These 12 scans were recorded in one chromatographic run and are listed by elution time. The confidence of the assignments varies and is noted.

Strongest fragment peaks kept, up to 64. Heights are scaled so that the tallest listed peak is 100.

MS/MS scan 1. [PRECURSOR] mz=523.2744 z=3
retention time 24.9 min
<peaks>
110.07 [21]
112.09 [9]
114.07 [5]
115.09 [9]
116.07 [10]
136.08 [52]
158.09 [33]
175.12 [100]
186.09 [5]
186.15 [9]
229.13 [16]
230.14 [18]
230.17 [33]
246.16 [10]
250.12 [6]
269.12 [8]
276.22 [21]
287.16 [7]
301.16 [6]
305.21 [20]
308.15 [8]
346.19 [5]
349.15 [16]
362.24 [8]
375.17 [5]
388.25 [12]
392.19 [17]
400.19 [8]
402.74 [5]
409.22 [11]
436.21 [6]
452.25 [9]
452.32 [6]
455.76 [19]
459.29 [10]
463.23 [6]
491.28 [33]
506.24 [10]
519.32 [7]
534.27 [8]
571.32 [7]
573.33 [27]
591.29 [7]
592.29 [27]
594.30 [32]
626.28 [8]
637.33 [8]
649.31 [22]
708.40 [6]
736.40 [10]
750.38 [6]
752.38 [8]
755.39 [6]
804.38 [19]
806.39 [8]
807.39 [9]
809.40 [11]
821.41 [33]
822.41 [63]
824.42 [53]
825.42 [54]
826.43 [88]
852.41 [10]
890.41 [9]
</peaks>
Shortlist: no confident match

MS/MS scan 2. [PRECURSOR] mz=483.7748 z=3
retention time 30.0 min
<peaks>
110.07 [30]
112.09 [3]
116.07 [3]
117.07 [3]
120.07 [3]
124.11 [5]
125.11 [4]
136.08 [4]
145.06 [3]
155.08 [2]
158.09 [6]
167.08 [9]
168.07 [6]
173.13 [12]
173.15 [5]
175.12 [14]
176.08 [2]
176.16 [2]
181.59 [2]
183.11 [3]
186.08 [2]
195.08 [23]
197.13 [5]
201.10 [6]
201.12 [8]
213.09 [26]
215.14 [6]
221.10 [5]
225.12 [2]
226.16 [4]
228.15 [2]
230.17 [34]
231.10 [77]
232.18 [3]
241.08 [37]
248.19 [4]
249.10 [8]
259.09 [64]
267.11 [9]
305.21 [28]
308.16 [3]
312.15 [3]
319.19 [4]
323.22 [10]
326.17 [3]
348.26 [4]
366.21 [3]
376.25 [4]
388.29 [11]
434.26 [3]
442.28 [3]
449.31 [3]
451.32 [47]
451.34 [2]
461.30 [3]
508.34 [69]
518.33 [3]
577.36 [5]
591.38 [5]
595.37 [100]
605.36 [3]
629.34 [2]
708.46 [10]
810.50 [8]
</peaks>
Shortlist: no reliable match

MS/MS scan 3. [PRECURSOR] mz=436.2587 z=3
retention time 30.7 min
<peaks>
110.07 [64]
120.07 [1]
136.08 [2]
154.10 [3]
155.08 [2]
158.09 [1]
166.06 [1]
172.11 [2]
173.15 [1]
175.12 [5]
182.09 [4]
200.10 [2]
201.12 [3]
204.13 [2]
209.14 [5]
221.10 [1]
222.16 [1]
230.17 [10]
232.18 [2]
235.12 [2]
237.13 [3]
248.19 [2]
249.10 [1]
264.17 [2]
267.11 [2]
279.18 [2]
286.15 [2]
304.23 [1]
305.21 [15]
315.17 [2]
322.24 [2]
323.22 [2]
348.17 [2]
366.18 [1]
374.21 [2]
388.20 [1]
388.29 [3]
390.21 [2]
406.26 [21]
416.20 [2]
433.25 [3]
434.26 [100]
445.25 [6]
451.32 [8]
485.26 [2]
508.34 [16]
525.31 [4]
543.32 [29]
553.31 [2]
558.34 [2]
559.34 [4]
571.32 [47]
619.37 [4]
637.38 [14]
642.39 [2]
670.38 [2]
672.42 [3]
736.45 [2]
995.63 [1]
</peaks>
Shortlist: unidentified

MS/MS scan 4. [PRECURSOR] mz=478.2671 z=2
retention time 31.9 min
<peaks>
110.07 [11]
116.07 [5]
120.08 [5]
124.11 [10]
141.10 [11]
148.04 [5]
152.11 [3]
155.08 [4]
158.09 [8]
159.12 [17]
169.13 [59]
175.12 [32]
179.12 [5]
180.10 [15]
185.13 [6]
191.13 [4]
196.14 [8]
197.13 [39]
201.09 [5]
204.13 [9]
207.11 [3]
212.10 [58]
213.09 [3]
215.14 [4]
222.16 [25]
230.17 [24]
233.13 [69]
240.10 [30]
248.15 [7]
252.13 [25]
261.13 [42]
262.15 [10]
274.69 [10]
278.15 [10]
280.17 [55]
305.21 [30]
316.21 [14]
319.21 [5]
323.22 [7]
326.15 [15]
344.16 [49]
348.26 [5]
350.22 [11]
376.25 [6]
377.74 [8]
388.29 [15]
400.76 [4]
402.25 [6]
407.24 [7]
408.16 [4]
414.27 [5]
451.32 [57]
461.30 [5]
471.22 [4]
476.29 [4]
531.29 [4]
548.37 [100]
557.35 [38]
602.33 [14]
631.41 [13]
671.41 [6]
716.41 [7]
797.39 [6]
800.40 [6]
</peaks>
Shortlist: unidentified

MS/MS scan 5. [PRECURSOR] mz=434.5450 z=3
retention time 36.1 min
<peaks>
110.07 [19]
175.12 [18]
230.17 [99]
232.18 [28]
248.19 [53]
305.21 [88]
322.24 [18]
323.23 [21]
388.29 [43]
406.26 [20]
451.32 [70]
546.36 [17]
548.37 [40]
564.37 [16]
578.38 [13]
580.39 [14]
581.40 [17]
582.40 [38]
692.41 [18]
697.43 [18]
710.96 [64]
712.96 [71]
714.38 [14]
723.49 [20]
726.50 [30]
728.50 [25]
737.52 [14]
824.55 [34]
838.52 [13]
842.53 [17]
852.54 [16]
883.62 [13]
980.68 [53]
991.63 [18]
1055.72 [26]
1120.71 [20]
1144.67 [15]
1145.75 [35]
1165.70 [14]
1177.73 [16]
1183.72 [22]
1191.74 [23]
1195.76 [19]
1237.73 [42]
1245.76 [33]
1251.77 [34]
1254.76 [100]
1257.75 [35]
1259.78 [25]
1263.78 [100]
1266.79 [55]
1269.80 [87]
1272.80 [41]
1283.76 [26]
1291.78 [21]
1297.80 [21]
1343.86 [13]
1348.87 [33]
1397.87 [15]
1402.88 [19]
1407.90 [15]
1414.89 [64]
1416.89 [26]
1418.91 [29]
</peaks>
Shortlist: unidentified

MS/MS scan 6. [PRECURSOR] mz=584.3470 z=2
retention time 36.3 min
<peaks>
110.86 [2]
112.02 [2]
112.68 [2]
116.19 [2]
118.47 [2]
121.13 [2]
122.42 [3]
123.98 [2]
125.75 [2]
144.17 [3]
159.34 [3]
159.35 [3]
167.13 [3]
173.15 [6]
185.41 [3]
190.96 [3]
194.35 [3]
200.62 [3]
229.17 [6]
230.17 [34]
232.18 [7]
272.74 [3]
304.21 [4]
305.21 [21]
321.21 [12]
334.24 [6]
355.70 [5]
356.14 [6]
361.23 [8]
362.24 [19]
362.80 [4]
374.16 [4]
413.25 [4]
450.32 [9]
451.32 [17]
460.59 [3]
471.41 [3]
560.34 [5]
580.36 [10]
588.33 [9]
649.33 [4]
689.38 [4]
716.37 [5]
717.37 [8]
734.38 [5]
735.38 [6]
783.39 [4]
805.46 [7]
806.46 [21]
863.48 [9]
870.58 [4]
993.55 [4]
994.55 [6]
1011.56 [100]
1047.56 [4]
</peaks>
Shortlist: no confident match

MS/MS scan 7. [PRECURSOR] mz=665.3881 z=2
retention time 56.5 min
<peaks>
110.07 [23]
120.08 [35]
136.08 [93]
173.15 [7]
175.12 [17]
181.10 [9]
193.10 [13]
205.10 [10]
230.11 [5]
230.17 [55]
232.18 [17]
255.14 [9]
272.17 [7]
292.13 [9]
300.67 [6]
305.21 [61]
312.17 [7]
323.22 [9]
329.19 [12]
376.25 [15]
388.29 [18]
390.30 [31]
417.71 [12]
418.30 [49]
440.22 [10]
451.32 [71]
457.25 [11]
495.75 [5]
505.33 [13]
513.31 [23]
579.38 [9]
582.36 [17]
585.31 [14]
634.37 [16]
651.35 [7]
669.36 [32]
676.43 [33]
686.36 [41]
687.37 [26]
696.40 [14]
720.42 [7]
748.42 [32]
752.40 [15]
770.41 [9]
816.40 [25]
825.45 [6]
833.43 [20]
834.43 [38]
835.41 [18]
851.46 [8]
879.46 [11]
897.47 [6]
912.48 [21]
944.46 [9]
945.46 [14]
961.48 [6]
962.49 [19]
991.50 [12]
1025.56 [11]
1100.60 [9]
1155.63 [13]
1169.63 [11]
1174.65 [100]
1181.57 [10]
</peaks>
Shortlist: no reliable match

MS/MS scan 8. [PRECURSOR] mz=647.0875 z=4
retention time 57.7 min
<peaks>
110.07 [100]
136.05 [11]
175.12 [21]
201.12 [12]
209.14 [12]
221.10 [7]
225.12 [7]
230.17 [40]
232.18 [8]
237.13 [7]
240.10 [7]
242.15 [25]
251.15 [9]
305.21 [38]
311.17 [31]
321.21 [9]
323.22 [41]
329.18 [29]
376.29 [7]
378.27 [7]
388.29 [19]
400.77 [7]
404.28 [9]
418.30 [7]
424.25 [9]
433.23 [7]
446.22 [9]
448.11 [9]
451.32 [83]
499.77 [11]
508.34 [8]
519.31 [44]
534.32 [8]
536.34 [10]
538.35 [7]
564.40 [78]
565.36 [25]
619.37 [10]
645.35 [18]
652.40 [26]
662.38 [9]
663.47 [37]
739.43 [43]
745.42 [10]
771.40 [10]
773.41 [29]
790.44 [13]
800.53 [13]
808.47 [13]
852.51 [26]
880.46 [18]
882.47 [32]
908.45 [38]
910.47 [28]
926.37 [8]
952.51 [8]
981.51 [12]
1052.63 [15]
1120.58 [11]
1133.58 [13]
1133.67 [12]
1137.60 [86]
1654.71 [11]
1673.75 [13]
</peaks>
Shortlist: no peptide assigned

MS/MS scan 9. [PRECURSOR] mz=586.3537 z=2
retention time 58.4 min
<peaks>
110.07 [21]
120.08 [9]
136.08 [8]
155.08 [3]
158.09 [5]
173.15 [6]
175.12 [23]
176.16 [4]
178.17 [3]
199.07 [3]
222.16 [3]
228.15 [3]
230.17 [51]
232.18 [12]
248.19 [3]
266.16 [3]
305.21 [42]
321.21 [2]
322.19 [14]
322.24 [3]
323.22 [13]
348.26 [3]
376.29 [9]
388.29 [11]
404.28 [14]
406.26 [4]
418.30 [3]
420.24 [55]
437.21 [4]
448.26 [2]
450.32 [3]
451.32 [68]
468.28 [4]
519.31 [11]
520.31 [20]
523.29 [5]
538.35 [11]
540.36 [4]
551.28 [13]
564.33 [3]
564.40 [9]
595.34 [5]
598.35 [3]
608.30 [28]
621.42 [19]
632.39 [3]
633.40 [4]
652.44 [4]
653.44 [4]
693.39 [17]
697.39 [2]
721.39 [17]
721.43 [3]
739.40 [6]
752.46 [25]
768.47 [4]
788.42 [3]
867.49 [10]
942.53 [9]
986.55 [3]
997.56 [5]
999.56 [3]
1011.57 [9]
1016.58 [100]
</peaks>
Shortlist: no reliable match

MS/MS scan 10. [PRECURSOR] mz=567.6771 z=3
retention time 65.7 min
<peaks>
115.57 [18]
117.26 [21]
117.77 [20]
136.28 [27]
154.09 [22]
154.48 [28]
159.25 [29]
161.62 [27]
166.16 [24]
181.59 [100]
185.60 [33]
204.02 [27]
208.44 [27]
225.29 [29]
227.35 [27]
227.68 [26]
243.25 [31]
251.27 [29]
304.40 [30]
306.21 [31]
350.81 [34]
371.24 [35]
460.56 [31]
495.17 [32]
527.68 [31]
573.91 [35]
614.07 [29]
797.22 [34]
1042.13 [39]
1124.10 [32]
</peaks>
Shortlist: unidentified

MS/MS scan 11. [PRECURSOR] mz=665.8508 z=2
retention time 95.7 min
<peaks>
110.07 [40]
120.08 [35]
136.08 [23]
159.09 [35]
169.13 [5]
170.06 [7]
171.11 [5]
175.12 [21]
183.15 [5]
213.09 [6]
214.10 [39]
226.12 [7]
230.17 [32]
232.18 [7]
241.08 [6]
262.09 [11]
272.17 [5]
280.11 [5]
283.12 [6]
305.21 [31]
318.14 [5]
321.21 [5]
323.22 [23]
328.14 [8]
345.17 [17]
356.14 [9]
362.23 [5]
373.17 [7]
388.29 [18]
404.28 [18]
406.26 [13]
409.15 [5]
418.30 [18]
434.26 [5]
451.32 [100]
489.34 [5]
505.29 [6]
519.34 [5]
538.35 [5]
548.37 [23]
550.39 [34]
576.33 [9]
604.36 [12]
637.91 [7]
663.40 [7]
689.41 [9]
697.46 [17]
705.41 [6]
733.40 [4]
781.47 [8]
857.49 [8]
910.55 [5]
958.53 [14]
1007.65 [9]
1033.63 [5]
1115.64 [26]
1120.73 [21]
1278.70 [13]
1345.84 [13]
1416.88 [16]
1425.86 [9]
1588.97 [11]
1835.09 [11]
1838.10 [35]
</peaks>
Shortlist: no peptide assigned

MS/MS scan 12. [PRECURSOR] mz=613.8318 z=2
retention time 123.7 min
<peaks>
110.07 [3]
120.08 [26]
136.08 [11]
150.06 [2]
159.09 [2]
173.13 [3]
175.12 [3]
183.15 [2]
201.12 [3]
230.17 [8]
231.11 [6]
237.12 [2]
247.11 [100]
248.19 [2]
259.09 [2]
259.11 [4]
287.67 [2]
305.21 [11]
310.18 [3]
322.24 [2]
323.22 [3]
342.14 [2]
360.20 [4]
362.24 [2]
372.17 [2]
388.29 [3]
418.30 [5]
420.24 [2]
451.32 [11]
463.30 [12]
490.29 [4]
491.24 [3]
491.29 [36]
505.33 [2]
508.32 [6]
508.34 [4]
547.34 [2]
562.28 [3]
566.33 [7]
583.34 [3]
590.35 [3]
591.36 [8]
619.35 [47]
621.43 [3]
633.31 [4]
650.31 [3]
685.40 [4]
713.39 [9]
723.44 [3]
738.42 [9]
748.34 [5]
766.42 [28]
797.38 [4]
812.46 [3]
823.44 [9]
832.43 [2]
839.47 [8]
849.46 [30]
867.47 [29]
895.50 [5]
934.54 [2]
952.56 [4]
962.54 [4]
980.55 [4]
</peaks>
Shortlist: none found

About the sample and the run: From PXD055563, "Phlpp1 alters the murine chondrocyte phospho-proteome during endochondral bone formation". The sample comes from Mus musculus. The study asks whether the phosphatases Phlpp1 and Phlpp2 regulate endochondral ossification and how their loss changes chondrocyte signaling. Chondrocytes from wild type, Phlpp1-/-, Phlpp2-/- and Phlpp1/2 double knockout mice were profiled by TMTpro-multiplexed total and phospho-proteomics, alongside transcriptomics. Sample conditions: material: chondrocytes; extract: total protein (unenriched); fraction: 08. Enzyme: trypsin. Note that the instrument was Orbitrap Fusion Lumos.